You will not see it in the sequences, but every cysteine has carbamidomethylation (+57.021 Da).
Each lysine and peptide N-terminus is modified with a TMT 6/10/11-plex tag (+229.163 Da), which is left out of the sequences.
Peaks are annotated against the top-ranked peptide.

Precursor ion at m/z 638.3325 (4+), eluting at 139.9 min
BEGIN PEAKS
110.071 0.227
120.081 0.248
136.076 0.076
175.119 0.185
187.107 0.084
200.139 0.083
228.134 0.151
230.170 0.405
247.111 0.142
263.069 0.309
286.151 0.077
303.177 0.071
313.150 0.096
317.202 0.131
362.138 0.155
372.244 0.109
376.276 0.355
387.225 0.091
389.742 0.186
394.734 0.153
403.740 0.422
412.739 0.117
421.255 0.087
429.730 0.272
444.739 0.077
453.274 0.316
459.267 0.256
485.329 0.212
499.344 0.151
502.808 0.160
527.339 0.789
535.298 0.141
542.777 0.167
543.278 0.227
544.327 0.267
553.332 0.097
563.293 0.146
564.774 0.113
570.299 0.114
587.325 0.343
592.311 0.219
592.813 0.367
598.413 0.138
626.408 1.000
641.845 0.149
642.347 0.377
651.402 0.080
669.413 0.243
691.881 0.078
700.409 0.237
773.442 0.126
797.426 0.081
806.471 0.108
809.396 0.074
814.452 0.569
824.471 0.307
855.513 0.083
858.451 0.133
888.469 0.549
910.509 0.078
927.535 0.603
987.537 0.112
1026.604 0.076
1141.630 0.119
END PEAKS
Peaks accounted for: 247.111 = y2, 809.396 = y7, 372.244 = b2, 485.329 = b3, 669.413 = b5, 806.471 = b6, 403.740 = b6^2, 453.274 = b7^2, 502.808 = b8^2, 553.332 = b9^2, 651.402 = b5-H2O, 394.734 = b6-H2O^2, 544.327 = b9-H2O^2, 313.150 = int(PTN), 563.293 = int(PTNLH), 110.071 = H immonium, 120.081 = F immonium, 230.170 = cleaved tag
Peptide matches:
1. AALPSHVVTM[Oxidation]LDNFPTNLHPM, very likely
Precursor error: +1.4 ppm | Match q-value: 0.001 | Measured neutral mass: 2549.301 Da | Peptide ends: one end was not made by the enzyme | Order not shown by the fragments: A1-A2, P4-S5, M10-F14, P15-H19, P20-M21

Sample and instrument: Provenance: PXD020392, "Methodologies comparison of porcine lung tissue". The sample material stems from Sus scrofa domesticus. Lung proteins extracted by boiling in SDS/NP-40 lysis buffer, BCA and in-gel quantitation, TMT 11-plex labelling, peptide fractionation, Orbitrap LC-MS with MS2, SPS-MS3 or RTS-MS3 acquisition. The sample: material: lung tissue; tmt mix: control and hydrogen sulfide inhalation lung samples; fraction: fraction 4. The proteins were cleaved with trypsin. Spectra were recorded on Orbitrap Fusion Lumos using HCD fragmentation.